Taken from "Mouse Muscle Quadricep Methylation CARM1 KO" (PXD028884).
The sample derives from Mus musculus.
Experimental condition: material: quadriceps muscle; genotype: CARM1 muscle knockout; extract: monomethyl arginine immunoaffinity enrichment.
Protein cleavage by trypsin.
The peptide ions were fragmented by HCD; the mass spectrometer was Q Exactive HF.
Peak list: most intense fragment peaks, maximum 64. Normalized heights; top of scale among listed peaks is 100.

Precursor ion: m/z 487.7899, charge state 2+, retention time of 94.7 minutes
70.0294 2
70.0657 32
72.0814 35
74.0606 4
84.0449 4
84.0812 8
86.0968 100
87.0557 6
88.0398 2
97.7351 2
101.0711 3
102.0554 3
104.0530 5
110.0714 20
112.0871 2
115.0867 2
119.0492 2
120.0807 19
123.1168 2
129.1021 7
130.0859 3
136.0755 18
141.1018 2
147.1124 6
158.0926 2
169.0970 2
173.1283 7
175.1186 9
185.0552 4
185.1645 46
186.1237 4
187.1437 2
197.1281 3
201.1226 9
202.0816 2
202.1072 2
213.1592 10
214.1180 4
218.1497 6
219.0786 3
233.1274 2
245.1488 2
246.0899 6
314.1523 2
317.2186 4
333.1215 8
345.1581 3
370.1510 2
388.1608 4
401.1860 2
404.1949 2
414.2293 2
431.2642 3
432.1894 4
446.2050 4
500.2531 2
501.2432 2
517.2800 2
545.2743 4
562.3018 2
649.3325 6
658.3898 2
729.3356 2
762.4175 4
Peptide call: LVLSMNVAK
ID confidence: confident
Alternatives: none close
Modifications: none; Share of listed intensity explained: 63%; Bonds covered: 7 of 8; Protein match: Nebulin (Neb, A0A571BF58); Location: 2326-2334; Taxon: Mus musculus; Precursor neutral mass: 973.565 Da
Peaks accounted for: [(72.0814, "immonium V"), (84.0812, "immonium K-NH3"), (86.0968, "immonium L/I"), (87.0557, "immonium N"), (104.0530, "immonium M"), (129.1021, "y(1)-H2O"), (130.0859, "y(1)-NH3"), (147.1124, "y(1)"), (185.1645, "a(2)"), (186.1237, "int. NV-CO"), (201.1226, "y(2)-NH3"), (213.1592, "b(2)"), (214.1180, "int. NV"), (218.1497, "y(2)"), (219.0786, "int. SM"), (246.0899, "int. MN"), (317.2186, "y(3)"), (333.1215, "int. SMN"), (345.1581, "int. MNV"), (431.2642, "y(4)"), (432.1894, "int. SMNV"), (446.2050, "int. LSMN"), (545.2743, "y(5)-NH3"), (562.3018, "y(5)"), (649.3325, "y(6)"), (762.4175, "y(7)")]